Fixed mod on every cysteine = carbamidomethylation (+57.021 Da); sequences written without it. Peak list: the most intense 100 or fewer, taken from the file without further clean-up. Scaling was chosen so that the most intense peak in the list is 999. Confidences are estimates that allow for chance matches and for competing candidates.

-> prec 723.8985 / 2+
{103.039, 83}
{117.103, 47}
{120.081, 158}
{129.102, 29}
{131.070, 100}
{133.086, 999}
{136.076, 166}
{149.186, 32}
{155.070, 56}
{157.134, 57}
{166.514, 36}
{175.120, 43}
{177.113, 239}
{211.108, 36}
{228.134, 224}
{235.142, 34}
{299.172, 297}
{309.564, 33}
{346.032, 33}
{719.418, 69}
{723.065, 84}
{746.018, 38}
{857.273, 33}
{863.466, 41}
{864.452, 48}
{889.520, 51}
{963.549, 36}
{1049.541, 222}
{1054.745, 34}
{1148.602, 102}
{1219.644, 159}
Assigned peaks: 120.081: immonium F | 175.120: y1 | 211.108: b2-NH3 | 228.134: b2 | 299.172: b3 | 719.418: y6 | 889.520: y8 | 1049.541: y9 | 1148.602: y10 | 1219.644: y11
Peptide candidates:
- VQAVCGLGINLFR, probability 0.99
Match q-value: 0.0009; Order taken from the database: V1-Q2, G6-L7, G8-F12

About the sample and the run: The digestion used trypsin. Acquired on Orbitrap Fusion. Processing: isotope clusters collapsed and converted to charge 1; other peaks left as measured.